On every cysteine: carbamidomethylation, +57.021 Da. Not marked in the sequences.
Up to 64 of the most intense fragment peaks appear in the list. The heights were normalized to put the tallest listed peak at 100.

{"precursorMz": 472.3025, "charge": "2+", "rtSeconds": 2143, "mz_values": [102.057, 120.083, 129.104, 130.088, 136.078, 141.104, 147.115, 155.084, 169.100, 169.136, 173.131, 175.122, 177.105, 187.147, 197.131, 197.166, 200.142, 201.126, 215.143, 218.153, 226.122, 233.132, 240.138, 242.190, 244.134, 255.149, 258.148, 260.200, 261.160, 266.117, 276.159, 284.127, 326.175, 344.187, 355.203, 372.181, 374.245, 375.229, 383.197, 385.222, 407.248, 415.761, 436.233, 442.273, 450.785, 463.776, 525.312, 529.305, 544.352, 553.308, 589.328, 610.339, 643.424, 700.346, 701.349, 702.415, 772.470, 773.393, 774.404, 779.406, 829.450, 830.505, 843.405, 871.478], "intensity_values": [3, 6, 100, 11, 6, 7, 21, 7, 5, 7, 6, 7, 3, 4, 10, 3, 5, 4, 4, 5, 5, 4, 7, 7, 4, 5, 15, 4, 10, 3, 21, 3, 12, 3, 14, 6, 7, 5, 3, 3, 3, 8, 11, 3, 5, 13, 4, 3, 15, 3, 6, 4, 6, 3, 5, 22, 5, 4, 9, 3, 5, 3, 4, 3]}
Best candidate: LKIEEIAK
Posterior probability: 80%
Also possible: KLIEEIAK (prob. 5%)
Different peptides fit this precursor.
Fragment ions for the leading candidate: 129.10 [y1-H2O] | 702.42 [y6] | 147.12 [y1] | 130.09 [y1-NH3] | 415.76 [y7++] | 242.19 [b2] | 589.33 [y5] | 200.14 [y2-H2O] | 218.15 [y2] | 201.13 [y2-NH3] | 442.27 [y4-H2O] | 102.06 [immonium E] | 407.25 [y7-NH3++] | 830.51 [y7]

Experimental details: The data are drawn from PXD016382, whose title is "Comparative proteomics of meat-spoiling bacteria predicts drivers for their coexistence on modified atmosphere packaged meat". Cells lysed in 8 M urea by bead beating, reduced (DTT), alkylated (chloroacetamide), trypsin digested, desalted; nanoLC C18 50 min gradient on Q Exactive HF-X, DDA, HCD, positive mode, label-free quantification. Experimental condition: material: bacterial cells; medium: meat simulation medium; time: exponential growth phase. Digestion protease: trypsin. Instrument = Q Exactive HF-X; fragmentation = HCD.